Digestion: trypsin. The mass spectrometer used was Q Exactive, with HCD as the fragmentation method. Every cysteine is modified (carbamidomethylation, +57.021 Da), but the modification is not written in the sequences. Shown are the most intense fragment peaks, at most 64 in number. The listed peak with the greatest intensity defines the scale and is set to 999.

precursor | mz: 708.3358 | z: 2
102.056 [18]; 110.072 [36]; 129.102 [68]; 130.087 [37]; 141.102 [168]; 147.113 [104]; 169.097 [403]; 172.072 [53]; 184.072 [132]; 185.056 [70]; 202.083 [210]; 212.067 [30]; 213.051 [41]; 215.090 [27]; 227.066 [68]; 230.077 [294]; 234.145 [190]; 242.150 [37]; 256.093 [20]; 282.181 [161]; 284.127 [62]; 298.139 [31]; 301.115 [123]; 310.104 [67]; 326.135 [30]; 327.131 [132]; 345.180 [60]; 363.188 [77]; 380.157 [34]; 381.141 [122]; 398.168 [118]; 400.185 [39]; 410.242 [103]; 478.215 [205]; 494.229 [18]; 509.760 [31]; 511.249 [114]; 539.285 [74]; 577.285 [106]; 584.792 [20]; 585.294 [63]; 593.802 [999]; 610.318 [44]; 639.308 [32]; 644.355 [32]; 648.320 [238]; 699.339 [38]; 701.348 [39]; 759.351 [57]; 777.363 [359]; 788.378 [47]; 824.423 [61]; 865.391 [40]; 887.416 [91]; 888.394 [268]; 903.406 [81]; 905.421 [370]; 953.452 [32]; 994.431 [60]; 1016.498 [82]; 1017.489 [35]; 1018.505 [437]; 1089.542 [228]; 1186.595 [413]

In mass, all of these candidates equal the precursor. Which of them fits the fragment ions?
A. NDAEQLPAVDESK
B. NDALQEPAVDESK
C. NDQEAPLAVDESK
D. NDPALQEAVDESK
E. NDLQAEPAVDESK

Choose D, NDPALQEAVDESK.

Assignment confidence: firm
Explained peaks: 593.802 [y11²⁺]; 1018.505 [y9]; 1186.595 [y11]; 169.097 [internal PA]; 905.421 [y8]; 777.363 [y7]; 230.077 [b2]; 888.394 [y8-NH3]; 648.320 [y6]; 1089.542 [y10]; 202.083 [a2]; 478.215 [y4]; 234.145 [y2]; 141.102 [internal PA-CO]; 282.181 [internal PAL]; 327.131 [b3]; 381.141 [b4-NH3]; 398.168 [b4]; 511.249 [b5]; 577.285 [y5]; 147.113 [y1]; 410.242 [internal PALQ]; 887.416 [y8-H2O]; 363.188 [y3]; 539.285 [internal PALQE]; 129.102 [y1-H2O]; 310.104 [b3-NH3]; 585.294 [y11-NH3²⁺]; 284.127 [internal DPA]; 345.180 [y3-H2O]; 759.351 [y7-H2O]; 610.318 [internal PALQEA]; 213.051 [b2-NH3]; 130.087 [y1-NH3]; 242.150 [internal LQ]; 380.157 [b4-H2O]; 639.308 [b6]; 509.760 [y9²⁺]; 212.067 [b2-H2O]; 584.792 [y11-H2O²⁺]; 102.056 [E immonium]; 494.229 [b5-NH3]